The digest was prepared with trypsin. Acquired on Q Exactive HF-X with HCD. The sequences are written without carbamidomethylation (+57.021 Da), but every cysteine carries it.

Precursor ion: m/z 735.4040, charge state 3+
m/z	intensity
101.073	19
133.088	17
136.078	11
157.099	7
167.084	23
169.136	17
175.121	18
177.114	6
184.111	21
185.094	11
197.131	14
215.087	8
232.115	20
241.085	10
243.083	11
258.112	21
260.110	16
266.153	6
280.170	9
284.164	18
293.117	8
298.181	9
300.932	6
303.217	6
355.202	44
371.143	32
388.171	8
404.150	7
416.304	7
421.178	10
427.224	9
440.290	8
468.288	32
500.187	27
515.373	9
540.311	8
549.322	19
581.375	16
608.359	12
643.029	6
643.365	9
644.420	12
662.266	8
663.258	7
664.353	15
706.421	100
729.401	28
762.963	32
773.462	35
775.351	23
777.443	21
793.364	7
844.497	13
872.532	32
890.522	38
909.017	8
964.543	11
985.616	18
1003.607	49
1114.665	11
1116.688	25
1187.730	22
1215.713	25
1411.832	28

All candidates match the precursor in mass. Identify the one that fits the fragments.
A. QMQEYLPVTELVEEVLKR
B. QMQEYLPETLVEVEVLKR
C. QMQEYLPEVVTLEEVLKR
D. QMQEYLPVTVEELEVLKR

Answer: A (QMQEYLPVTELVEEVLKR).

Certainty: almost certain
Matched peaks:
- 101.073: a1
- 136.078: Y immonium
- 169.136: int PV-CO
- 175.121: y1
- 197.131: int PV
- 232.115: a2
- 243.083: b2-NH3
- 258.112: int QE
- 260.110: b2
- 280.170: int PVT-H2O
- 293.117: int EY
- 298.181: int PVT
- 303.217: y2
- 371.143: b3-NH3
- 388.171: b3
- 416.304: y3
- 421.178: int QEY
- 427.224: int PVTE
- 500.187: b4-NH3
- 515.373: y4
- 540.311: int PVTEL
- 549.322: y9-NH3^2
- 608.359: y10^2
- 644.420: y5
- 662.266: b5-H2O
- 663.258: b5-NH3
- 706.421: y12^2
- 729.401: parent-H2O^3
- 762.963: y13^2
- 773.462: y6
- 775.351: b6-H2O
- 793.364: b6
- 844.497: y14^2
- 872.532: y7
- 909.017: y15^2
- 964.543: y16-NH3^2
- 985.616: y8
- 1114.665: y9
- 1215.713: y10
- 1411.832: y12